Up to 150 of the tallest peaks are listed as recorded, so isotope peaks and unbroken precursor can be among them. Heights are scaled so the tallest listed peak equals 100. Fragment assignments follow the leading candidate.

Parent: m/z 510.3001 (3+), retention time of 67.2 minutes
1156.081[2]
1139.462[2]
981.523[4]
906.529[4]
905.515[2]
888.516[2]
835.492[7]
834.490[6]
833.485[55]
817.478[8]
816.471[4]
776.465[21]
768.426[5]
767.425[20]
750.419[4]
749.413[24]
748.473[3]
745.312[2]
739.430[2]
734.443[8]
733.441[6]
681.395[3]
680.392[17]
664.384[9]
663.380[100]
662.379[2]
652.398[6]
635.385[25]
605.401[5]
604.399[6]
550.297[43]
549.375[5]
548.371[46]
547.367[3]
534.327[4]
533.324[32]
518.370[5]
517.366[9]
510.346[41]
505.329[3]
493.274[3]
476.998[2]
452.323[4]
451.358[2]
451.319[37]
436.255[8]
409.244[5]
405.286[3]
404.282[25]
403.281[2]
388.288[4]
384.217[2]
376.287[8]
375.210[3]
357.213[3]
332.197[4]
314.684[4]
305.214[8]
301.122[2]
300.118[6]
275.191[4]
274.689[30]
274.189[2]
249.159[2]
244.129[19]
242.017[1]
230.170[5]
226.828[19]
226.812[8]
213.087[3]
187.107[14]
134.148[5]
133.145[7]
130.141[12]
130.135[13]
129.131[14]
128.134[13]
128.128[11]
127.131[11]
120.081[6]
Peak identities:
451.32  y1
548.37  y2
274.69  y2^2+
404.28  b1
533.32  b2
680.39  b3
767.43  b4
981.52  b6
662.38  b3-18
749.41  b4-18
376.29  a1
505.33  a2
652.40  a3
739.43  a4
120.08  F immonium
305.21  intact tag
127.13  tag reporter
128.13  tag reporter
128.13  tag reporter
129.13  tag reporter
130.14  tag reporter
130.14  tag reporter
133.15  tag reporter
134.15  tag reporter
275.19  y2^2+ isotope
405.29  b1 isotope
452.32  y1 isotope
534.33  b2 isotope
549.38  y2 isotope
681.40  b3 isotope
750.42  b4-18 isotope
768.43  b4 isotope
Shortlist:
1. [+304.2071]-VEFSVDPK[+304.2071] - very high
Modified residues: a TMTpro tag on the N-terminus and a TMTpro tag on K8 | Calculated mass: 1527.8794 Da | Matched intensity: 44% | Cleavages seen: 6 of 7 | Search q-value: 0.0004 | From protein: Endonuclease/exonuclease/phosphatase domain-containing protein (Bd2451, Q6MKE5) | Precursor neutral mass: 1527.878 Da | Order not shown by the fragments: V5-D6

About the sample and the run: The sample is from Bdellovibrio bacteriovorus HD100. The digestion used trypsin. Acquired on Orbitrap Fusion Lumos.